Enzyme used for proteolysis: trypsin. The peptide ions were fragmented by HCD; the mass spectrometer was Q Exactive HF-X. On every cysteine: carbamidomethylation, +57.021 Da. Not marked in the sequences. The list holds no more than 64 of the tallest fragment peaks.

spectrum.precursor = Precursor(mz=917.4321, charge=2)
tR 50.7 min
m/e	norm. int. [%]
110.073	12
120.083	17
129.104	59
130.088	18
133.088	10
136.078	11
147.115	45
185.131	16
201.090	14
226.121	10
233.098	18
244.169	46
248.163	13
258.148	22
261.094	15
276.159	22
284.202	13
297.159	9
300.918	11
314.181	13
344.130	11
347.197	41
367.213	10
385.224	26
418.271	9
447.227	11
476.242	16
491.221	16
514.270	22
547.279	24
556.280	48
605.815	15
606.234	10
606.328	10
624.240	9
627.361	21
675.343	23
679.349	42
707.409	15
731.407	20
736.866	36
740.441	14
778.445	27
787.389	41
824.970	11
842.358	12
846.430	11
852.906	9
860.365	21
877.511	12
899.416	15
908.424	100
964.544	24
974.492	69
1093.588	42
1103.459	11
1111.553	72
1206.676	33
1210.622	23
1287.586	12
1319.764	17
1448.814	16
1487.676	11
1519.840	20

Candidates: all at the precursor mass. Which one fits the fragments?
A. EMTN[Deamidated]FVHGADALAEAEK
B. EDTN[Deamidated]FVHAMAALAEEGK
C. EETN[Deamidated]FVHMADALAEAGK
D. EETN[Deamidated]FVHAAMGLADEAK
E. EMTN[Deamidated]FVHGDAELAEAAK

Answer: A
The b and y ions that match come to 22 for A, 2 for B, 2 for C, 4 for D and 15 for E.

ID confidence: 0.99
Annotation: 110.073 immonium H, 120.083 immonium F, 129.104 y1-H2O+, 130.088 y1-NH3+, 147.115 y1+, 185.131 internal-AL, 201.090 internal-AE, 233.098 a2+, 258.148 y2-H2O+, 261.094 b2+, 276.159 y2+, 344.130 b3-H2O+, 347.197 y3+, 476.242 y4+, 547.279 y5+, 556.280 y11++, 605.815 y12++, 606.234 b5-H2O+, 624.240 b5+, 679.349 y13++, 731.407 y7+, 736.866 y14++, 787.389 y15++, 842.358 b7-H2O+, 846.430 y8+, 852.906 y16++, 860.365 b7+, 908.424 precursor-H2O++, 974.492 y10+, 1103.459 b10+, 1111.553 y11+, 1210.622 y12+, 1287.586 b12+, 1487.676 b14+